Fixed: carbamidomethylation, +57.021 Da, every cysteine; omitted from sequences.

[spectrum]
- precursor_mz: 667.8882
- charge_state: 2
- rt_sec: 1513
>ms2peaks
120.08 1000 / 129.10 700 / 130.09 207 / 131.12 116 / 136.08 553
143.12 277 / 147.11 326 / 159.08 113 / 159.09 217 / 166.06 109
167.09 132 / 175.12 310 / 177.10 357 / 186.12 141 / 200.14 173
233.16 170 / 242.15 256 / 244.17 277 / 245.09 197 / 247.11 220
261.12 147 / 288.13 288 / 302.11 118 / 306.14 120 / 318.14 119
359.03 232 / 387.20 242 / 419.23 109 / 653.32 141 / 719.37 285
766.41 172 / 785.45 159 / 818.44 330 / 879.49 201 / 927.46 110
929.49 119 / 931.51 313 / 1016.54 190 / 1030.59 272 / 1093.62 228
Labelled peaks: 136.08 (Y immonium) | 175.12 (y1) | 242.15 (b2) | 1093.62 (y9) | 879.49 (y7) | 766.41 (y6) | 653.32 (y5)
Ranking: {"LQTIILSVEYR": "99%"}
Modifications: none; Formula: C61H103N15O18; Monoisotopic mass: 1333.7606 Da; Measured neutral mass: 1333.762 Da

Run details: The origin of the sample is Arabidopsis thaliana. Experimental condition: material: anthers; time: flower stage 12-15; extract: immunoprecipitate. Protein cleavage by trypsin. The instrument was LTQ, and the fragmentation method was HCD.